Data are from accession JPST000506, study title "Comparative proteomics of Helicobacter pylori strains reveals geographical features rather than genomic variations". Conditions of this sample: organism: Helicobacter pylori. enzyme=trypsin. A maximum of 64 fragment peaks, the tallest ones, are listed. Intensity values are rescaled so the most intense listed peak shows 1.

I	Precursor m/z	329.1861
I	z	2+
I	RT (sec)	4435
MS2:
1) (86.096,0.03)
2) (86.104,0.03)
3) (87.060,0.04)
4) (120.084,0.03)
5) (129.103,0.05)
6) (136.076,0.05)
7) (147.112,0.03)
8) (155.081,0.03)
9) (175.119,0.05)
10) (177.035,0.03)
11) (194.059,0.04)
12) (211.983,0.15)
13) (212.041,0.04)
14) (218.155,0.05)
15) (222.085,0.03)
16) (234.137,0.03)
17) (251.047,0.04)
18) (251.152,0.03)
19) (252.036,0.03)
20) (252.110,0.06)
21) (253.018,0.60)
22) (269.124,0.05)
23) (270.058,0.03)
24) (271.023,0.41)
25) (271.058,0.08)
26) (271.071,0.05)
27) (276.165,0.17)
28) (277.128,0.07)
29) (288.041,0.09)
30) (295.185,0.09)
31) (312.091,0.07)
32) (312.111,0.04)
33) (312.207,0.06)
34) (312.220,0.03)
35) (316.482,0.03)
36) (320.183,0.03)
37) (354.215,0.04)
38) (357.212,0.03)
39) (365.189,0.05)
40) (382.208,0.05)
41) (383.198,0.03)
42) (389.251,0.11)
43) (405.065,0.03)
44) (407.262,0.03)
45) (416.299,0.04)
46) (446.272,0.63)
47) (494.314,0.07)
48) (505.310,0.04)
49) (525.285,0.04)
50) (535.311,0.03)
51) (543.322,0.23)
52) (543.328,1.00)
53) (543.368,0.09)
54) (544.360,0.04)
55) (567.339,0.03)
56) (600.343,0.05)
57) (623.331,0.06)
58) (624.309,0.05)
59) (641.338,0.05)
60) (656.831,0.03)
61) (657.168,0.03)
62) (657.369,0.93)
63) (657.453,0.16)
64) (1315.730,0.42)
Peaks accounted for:
- imm L/I, 86.096
- y1, 175.119
- b4, 269.124
- y2, 276.165
- parent-H2O^2, 320.183
- a5, 354.215
- b5, 382.208
- y3, 389.251
- y4, 446.272
- y5, 543.322
- y6, 600.343
- parent, 657.369
Call: GGPGITR (99%)
Modified residues: none; Mass error: -4.4 ppm; Intensity explained: 33%; Cleavages seen: 6 of 6; Protein: Urease accessory protein UreG (ureG, Q09066); Protein's organism: Helicobacter pylori; Measured neutral mass: 656.358 Da